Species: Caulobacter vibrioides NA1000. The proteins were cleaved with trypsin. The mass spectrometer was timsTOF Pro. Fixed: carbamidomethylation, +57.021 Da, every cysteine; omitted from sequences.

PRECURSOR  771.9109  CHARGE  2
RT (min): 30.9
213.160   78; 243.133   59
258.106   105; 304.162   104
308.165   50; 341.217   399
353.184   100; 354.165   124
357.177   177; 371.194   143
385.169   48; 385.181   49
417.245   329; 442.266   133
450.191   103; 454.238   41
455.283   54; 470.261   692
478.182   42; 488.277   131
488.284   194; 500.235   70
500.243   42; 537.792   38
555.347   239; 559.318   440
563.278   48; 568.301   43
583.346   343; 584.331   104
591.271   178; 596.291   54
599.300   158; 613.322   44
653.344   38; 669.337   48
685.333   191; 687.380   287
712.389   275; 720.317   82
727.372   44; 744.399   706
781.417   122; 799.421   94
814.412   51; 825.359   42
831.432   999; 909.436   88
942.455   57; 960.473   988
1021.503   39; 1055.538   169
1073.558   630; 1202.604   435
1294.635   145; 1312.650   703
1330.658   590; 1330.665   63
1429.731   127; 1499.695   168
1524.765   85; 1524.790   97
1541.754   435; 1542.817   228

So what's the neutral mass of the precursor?
1541.807 Da, where the mass equals 2 times (m/z − 1.00728).

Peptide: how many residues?
Peptide length = 14 residues.

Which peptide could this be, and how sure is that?
IVQELESGQAALER
Certainty: 0.99

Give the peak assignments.
304.16 [y2] | 417.25 [y3] | 488.28 [y4] | 559.32 [y5] | 687.38 [y6] | 744.40 [y7] | 831.43 [y8] | 960.47 [y9] | 1073.56 [y10] | 1202.60 [y11] | 1330.66 [y12] | 1429.73 [y13] | 213.16 [b2] | 341.22 [b3] | 470.26 [b4] | 583.35 [b5] | 712.39 [b6] | 799.42 [b7] | 1055.54 [b10] | 727.37 [y7-NH3] | 814.41 [y8-NH3] | 942.46 [y9-H2O] | 1312.65 [y12-H2O] | 781.42 [b7-H2O] | 442.27 [a4] | 555.35 [a5] | 1542.82 [parent] | 243.13 [internal EL] | 353.18 [internal QEL-H2O] | 357.18 [internal VQE] | 371.19 [internal QEL] | 500.24 [internal QELE]

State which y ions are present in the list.
y2, y3, y4, y5, y6, y7, y8, y9, y10, y11, y12 and y13.

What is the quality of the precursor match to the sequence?
Theoretical m/z 771.9097; mass error +1.5 ppm.

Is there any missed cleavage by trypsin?
There are none.

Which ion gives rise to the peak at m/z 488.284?
The peak at m/z 488.284 comes from y4, that is, the last 4 residues (ALER), charge 1+.